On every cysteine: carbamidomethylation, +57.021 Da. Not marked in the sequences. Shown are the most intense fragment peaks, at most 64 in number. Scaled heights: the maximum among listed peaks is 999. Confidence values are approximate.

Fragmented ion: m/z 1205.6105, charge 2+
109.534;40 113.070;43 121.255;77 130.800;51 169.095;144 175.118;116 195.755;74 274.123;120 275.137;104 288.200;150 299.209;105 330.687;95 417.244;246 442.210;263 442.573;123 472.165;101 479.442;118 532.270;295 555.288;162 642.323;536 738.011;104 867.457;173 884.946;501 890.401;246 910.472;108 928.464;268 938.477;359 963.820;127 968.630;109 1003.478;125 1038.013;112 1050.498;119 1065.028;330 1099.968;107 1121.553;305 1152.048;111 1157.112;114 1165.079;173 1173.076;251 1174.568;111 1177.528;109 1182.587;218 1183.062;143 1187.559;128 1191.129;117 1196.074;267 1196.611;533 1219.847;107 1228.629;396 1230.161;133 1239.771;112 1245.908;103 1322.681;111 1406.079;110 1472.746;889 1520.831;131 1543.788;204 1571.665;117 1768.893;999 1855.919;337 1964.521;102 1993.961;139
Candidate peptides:
1) PALCLSPQAPFPKLGWDDELR, 0.99
Modified residues: only the fixed ones; Formula: C110H168N28O31S; Theoretical neutral mass: 2409.2151 Da; Precursor error: -3.6 ppm; Matched intensity: 66%; Bonds covered: 14 of 20; Residues whose order the peaks leave open: P1-A2, P7-Q8, P10-F11, P12-K13, G15-D17
Assignments:
b2	169.095
y1	175.118
internal LC	274.123
y2	288.200
y3	417.244
b4	442.210
y4	532.270
b5	555.288
b6	642.323
y15²⁺	884.946
y7	890.401
a9	910.472
y16²⁺	928.464
b9	938.477
y8	1003.478
y18²⁺	1065.028
y19²⁺	1121.553
b11	1182.587
p-H2O²⁺	1196.611
y10	1228.629
y12	1472.746
b14	1520.831
y13	1543.788
y15	1768.893
y16	1855.919
b18	1993.961

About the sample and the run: The sample: run type: standard. The peptide ions were fragmented by HCD. Source: synthetic peptides.